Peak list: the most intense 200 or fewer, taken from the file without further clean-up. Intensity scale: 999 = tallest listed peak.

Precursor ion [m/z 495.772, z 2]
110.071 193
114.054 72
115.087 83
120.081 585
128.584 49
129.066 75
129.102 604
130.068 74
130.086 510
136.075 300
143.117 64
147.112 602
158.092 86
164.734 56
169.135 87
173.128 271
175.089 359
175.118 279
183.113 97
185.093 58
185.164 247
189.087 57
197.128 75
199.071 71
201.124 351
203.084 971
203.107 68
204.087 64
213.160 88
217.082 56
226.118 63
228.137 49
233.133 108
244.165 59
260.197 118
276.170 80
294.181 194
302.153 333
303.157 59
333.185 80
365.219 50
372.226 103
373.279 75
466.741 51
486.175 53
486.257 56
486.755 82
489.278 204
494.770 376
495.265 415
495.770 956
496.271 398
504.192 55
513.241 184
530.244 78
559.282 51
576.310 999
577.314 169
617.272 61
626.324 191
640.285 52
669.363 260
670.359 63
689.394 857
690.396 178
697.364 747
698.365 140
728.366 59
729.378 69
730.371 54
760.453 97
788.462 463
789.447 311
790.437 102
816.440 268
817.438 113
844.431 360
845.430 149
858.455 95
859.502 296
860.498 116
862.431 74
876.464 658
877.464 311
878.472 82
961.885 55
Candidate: MAVISGVGTR
Reliability: very high, 99%
PTMs: none
Explained intensity: 51%
Bonds covered: 9 of 9
Observed mass: 989.529 Da
Stretches of unproven order: none
Labelled peaks: 175.118 y1+, 276.170 y2+, 333.185 y3+, 489.278 y5+, 576.310 y6+, 689.394 y7+, 788.462 y8+, 859.502 y9+, 203.084 b2+, 302.153 b3+, 559.282 b6+, 816.440 b9+, 158.092 y1-NH3+, 697.364 b8-H2O+, 175.089 a2+, 495.770 precursor++, 173.128 IS-CO internal, 183.113 IS-H2O internal, 185.164 VI-CO internal, 201.124 IS internal, 213.160 VI internal, 204.087 b2+ 13C, 303.157 b3+ 13C, 496.271 precursor++ 13C, 577.314 y6+ 13C, 690.396 y7+ 13C, 698.365 b8-H2O+ 13C, 817.438 b9+ 13C, 860.498 y9+ 13C

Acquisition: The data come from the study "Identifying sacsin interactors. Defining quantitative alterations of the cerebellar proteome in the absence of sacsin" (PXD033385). The study covers Homo sapiens and Mus musculus. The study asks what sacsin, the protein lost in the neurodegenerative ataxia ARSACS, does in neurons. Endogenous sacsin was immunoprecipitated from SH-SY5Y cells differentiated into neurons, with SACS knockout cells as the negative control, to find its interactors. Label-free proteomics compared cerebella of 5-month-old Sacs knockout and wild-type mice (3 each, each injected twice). Sample details: strain: C57BL/6; material: cerebellum; genotype: Sacs knockout; extract: whole tissue lysate (8 M urea); method: Orbitrap Exploris 480. The digesting enzyme was trypsin. Fragmentation technique: HCD.